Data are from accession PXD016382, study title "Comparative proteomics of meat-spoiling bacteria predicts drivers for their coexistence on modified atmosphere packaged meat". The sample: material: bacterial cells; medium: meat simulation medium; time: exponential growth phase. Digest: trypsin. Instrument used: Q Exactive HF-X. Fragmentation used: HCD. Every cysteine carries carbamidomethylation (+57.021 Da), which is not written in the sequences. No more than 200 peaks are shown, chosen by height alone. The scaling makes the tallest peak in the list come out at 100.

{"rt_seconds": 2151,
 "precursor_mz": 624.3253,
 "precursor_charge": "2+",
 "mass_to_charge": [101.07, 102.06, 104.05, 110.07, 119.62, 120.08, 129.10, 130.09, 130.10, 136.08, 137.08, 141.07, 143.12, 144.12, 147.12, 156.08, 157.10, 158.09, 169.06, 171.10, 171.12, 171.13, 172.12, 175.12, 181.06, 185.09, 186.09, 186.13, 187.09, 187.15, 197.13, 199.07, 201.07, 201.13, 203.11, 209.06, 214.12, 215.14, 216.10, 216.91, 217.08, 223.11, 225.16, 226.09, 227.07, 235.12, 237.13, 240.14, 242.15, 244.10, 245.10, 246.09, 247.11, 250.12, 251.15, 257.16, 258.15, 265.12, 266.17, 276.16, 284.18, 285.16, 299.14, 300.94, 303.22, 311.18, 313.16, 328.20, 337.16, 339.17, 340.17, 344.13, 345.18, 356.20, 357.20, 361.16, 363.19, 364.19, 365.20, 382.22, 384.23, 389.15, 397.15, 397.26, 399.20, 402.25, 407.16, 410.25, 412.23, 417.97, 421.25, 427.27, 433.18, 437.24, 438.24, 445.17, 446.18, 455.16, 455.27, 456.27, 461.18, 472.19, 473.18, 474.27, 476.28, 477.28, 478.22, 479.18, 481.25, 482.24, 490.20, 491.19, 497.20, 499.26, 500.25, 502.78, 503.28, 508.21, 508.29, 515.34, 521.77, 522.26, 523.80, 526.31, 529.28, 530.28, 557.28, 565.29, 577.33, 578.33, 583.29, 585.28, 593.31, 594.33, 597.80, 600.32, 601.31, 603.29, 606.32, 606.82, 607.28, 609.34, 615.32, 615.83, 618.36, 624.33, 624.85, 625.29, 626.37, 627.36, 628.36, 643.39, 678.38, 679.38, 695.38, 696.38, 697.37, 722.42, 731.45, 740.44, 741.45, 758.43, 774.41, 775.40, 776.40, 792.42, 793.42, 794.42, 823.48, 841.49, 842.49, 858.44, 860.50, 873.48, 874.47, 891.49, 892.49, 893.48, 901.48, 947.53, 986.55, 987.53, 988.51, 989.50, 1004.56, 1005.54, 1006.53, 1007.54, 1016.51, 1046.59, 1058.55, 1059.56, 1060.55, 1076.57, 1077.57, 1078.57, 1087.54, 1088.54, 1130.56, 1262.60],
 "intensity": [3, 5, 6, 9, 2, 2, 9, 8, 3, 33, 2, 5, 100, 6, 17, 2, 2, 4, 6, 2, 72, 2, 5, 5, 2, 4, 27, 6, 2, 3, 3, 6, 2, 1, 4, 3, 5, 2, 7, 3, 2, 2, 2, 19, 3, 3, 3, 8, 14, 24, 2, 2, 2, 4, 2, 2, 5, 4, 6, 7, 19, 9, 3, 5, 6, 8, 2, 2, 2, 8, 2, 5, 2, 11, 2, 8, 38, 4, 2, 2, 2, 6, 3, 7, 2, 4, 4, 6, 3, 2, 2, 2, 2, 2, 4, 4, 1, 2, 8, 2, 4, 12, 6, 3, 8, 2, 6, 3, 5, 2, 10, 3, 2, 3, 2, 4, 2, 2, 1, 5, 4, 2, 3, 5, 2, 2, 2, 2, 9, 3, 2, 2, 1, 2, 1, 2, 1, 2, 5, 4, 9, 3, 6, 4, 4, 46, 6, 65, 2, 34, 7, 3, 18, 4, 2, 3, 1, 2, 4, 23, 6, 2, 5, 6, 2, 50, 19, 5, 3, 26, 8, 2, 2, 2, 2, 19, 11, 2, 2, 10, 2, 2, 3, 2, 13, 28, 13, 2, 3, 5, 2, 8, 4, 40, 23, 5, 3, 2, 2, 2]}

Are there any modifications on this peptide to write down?
No reportable modification.

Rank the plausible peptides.
ENYTITELHK - 99%

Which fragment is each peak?
102.06 = a1, 110.07 = imm(H), 129.10 = y1-H2O, 130.09 = y1-NH3, 136.08 = imm(Y), 137.08 = imm(Y) M+1, 147.12 = y1, 216.10 = a2, 226.09 = b2-H2O, 227.07 = b2-NH3, 244.10 = b2, 245.10 = b2 M+1, 266.17 = y2-H2O, 284.18 = y2, 389.15 = b3-H2O, 397.26 = y3, 407.16 = b3, 421.25 = y7++, 481.25 = internal TELH, 490.20 = b4-H2O, 502.78 = y8++, 503.28 = y8++ M+1, 508.21 = b4, 526.31 = y4, 603.29 = b5-H2O, 609.34 = y5-H2O, 615.32 = p-H2O++, 615.83 = p-H2O++ M+1, 624.33 = p++, 627.36 = y5, 628.36 = y5 M+1, 740.44 = y6, 741.45 = y6 M+1, 823.48 = y7-H2O, 841.49 = y7, 842.49 = y7 M+1, 986.55 = y8-H2O, 987.53 = y8-NH3, 1004.56 = y8
Apparently also in the isolation window: AVANVNTTISEK/2 at m/z 623.84, with 171.12 = b2, 242.15 = b3, 276.16 = y2, 356.20 = b4, 363.19 = y3, 455.27 = b5, 476.28 = y4, 577.33 = y5, 678.38 = y6, 792.42 = y7, 891.49 = y8, 1005.54 = y9, 1076.57 = y10